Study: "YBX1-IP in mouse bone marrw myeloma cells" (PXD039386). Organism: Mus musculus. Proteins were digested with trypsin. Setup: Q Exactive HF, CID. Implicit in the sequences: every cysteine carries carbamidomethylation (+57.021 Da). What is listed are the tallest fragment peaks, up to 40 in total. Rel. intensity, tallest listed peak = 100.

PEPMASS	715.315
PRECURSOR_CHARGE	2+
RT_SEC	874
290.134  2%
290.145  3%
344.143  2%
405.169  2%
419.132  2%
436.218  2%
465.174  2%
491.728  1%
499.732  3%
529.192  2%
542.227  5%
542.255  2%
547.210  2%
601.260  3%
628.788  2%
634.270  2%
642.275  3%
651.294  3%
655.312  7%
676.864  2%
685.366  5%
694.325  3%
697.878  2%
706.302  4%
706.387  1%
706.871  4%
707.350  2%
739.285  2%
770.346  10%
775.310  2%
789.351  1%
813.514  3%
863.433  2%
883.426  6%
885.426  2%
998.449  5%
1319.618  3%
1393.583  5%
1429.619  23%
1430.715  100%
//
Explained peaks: 290.15 [y2 +DR], 405.17 [y3 +D], 542.23 [y4 +H], 655.31 [y5 +L], 770.35 [y6 +D], 883.43 [y7 +L], 998.45 [y8 +D], 499.73 [y8^2], 651.29 [y11^2 +TSD], 547.21 [b6], 775.31 [b8 +LD], 529.19 [b6-H2O], 642.28 [b7-H2O], 706.30 [p-H2O^2], 1429.62 [p], 344.14 [int. DDL]
Interpretation: GATSDDLDLHDDR [very strong]
Modifications: none
Calculated mass: 1428.6117 Da
Matched intensity: 34%
Backbone bonds with an ion: 8 of 12
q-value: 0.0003
From protein: Tight junction protein 1 (Tjp1, P39447)
Residues: 807-819
Measured neutral mass: 1428.615 Da
Termini: one end was not made by the enzyme
Residues the ladder does not order: G1-A2, T3-D5, D12-R13